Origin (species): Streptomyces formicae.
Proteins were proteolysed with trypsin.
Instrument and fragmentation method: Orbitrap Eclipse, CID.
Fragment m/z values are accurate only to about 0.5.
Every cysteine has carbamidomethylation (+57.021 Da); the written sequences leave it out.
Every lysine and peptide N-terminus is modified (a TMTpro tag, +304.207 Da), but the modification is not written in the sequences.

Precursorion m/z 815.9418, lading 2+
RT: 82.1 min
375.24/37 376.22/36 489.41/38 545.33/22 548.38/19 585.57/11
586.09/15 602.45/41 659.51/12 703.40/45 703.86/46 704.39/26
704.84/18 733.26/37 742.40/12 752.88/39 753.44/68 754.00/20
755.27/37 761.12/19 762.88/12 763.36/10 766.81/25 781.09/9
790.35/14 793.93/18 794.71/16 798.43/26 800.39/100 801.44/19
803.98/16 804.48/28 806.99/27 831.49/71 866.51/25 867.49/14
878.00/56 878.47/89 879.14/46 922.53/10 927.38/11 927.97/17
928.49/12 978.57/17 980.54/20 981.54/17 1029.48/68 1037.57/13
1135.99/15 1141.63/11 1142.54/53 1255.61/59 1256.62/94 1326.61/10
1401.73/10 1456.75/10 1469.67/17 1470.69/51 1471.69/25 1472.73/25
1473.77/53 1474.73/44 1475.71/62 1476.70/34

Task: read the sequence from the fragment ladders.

The precursor ion (m/z 815.9418, charge 2+) has a neutral mass of 1629.869 Da.

The y series goes from the C-terminus, and its starting value is water plus a proton (19.018):
y(n) 375.24: +356.22 = an unread stretch
y(n) 800.39: +425.15 = an unread stretch
y(n) 1029.48: +229.09 = a gap that fits D + N, or Q + T (order open)
y(n) 1142.54: +113.06 = L/I
y(n) 1255.61: +113.07 = L/I
What is left from the last y ion to MH+: 375.27 = A with the terminal +304.21

b series (read from the N-terminus; start 1.007, a proton):
b2 489.41: +488.40 = a gap that fits A + L/I, or P + S, after taking off the terminal +304.21 (order open)
b3 602.45: +113.04 = L/I
b4 659.51: +57.06 = G
b6 831.49: +171.98 = a gap that fits A + T, or D + G (order open)
b7 978.57: +147.08 = F
b8 1141.63: +163.06 = Y
b9 1256.62: +114.99 = D
b11 1456.75: +200.13 = a gap that fits A + E, or L/I + S, or T + V (order open)
Spacing between the final b ion and MH+ minus water: 156.12 = R

What the steps support is ALLG[171.98]FYD[200.13]R; they leave the rest open. Any L could be I.

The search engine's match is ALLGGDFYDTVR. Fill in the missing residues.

171.98 = GD (calculated 172.048)
200.13 = TV (calculated 200.116)
Total: 1629.869 Da calculated, 1629.869 Da from the precursor.

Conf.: 0.99
Assignments: y3+ = 375.24 | b2+ = 489.41 | b3+ = 602.45 | b4+ = 659.51 | y6+ = 800.39 | y6+ M+1 = 801.44 | parent-H2O++ = 806.99 | b6+ = 831.49 | b7+ = 978.57 | y9+ = 1029.48 | b8+ = 1141.63 | y10+ = 1142.54 | y11+ = 1255.61 | b9+ = 1256.62 | b11+ = 1456.75